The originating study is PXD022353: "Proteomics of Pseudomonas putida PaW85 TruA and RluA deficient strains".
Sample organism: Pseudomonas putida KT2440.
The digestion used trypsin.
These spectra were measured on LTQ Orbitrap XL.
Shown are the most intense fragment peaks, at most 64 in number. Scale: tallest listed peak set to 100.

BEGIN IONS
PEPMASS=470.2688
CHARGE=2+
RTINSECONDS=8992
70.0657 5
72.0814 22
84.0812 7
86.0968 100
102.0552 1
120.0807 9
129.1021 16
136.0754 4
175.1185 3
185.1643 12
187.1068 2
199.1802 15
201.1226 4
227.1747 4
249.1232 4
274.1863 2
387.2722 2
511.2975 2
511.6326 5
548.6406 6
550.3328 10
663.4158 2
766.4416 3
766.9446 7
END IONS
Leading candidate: EFIYLVR
Est. probability: 99%
Runners-up: n/a
Calculated monoisotopic mass: 938.5226 Da | Precursor mass error: +0.5 ppm | Bonds covered: 5 of 6 | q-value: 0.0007 | Residues whose order the peaks leave open: E1-F2
Ion assignments: 175.12 = y1, 274.19 = y2, 387.27 = y3, 550.33 = y4, 663.42 = y5, 102.06 = a1, 249.12 = a2, 72.08 = immonium V, 86.10 = immonium L/I, 120.08 = immonium F, 136.08 = immonium Y